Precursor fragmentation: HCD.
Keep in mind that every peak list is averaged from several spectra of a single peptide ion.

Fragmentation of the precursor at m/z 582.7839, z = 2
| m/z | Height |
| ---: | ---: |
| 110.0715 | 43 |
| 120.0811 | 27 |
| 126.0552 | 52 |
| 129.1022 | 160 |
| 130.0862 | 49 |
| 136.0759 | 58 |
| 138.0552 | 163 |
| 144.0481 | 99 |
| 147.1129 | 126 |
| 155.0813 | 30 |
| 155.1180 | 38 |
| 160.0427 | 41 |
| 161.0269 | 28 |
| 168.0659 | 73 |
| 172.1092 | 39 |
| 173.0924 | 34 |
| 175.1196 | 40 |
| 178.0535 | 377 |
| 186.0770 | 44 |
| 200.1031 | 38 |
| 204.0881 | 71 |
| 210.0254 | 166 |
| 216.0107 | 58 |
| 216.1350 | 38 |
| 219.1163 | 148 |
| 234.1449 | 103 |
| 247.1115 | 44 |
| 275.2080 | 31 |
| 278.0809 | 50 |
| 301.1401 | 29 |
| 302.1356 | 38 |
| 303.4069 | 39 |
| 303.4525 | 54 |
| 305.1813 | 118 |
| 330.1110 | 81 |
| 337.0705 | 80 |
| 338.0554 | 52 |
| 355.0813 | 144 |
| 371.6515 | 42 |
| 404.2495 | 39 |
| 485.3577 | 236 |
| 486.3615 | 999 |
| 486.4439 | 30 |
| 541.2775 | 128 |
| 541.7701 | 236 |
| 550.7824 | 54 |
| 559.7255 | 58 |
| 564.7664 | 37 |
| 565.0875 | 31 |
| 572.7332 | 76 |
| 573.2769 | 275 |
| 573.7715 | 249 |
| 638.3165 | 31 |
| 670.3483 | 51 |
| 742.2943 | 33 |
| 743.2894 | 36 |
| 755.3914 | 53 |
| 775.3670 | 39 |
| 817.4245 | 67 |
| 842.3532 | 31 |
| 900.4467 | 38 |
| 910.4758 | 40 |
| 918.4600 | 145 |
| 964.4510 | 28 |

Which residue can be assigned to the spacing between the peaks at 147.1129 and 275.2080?
Gap: 128.0951 | Match: lysine (K) | Residue mass: 128.0950

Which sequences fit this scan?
{"M[Oxidation]VYSYTEKK": "99%"}

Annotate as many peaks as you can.
147.1129 is y1 | 275.2080 is y2 | 404.2495 is y3 | 755.3914 is y6 | 918.4600 is y7 | 247.1115 is b2 | 129.1022 is y1-H2O | 130.0862 is y1-NH3 | 900.4467 is y7-H2O | 219.1163 is a2 | 550.7824 is prec-CH4SO++ | 573.7715 is prec-H2O++ | 136.0759 is imm Y